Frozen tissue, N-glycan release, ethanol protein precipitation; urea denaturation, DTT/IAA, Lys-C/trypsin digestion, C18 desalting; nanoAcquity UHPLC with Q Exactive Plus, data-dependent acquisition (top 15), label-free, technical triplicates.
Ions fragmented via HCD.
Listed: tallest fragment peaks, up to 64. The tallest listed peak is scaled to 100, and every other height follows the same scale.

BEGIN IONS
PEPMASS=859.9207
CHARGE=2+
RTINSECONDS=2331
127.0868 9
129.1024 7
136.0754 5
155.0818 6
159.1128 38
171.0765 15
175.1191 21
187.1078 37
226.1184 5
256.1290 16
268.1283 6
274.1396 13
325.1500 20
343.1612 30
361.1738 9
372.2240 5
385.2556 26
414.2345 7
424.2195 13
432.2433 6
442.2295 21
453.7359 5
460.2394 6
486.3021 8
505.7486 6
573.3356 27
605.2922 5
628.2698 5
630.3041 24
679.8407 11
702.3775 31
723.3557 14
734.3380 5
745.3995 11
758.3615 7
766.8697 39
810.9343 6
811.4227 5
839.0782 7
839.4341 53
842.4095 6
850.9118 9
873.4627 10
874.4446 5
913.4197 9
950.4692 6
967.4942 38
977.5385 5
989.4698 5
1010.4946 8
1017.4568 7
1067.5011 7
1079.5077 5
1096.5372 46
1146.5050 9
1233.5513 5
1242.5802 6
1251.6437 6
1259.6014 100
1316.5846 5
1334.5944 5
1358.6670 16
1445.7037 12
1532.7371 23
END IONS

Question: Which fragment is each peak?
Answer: 175.1191 = y1; 385.2556 = y3; 486.3021 = y4; 573.3356 = y5; 702.3775 = y6; 839.4341 = y7; 967.4942 = y8; 1096.5372 = y9; 1259.6014 = y10; 630.3041 = y10^2; 1358.6670 = y11; 679.8407 = y11^2; 1445.7037 = y12; 723.3557 = y12^2; 1532.7371 = y13; 766.8697 = y13^2; 187.1078 = b2; 274.1396 = b3; 361.1738 = b4; 460.2394 = b5; 1017.4568 = b9; 1146.5050 = b10; 1334.5944 = b12; 950.4692 = y8-NH3; 1079.5077 = y9-NH3; 1242.5802 = y10-NH3; 758.3615 = y13-NH3^2; 256.1290 = b3-H2O; 343.1612 = b4-H2O; 442.2295 = b5-H2O; 605.2922 = b6-H2O; 734.3380 = b7-H2O; 1316.5846 = b12-H2O; 159.1128 = a2; 432.2433 = a5; 989.4698 = a9; 850.9118 = precursor-H2O^2; 136.0754 = Imm-Y

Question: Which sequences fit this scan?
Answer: SVSSVYEQHESTPLR
Conf.: very strong, 99%
Also possible: none

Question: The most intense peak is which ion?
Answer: For m/z 1259.6014, the assignment is y10: the last 10 residues (YEQHESTPLR), charge 1+.

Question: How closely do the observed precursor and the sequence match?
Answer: The m/z calculates to 859.9208, so the error is -0.2 ppm.

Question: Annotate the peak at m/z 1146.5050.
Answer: m/z 1146.5050 is b10: the first 10 residues (SVSSVYEQHE), charge 1+.